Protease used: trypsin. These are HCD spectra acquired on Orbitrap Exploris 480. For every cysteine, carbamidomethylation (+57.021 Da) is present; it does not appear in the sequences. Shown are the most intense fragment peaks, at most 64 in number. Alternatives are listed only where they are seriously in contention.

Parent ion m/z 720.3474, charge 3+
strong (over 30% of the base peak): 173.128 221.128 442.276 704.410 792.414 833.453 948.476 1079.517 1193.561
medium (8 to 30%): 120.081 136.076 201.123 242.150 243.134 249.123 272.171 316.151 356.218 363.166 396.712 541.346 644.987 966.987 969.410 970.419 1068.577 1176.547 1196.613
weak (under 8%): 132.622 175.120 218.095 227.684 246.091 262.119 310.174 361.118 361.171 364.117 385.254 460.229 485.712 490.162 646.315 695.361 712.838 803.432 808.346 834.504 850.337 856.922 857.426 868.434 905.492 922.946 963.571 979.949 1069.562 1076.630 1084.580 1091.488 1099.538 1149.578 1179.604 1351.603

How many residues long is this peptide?
19 residues long.

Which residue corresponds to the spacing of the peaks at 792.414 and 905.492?
Gap: 113.078 | Match: leucine or isoleucine (L/I) | Residue mass: 113.084

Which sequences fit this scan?
#1 SLDMSSNDIQYLPGPAHWK (99%)

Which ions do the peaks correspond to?
695.361 -> y6, 792.414 -> y7, 396.712 -> y7²⁺, 905.492 -> y8, 1068.577 -> y9, 1196.613 -> y10, 856.922 -> y15²⁺, 979.949 -> y17²⁺, 201.123 -> b2, 316.151 -> b3, 850.337 -> b8, 1091.488 -> b10, 1179.604 -> y10-NH3, 173.128 -> a2, 460.229 -> int. PGPAH, 136.076 -> Y immonium, 857.426 -> y15²⁺ M+1
Further peaks fit a co-eluting peptide: TFNMDEYVGLPR, charge 2, m/z 721.34; its peaks: 175.120 -> y1, 249.123 -> b2, 272.171 -> y2, 363.166 -> b3, 385.254 -> y3, 442.276 -> y4, 541.346 -> y5, 704.410 -> y6, 833.453 -> y7, 948.476 -> y8, 1079.517 -> y9, 1193.561 -> y10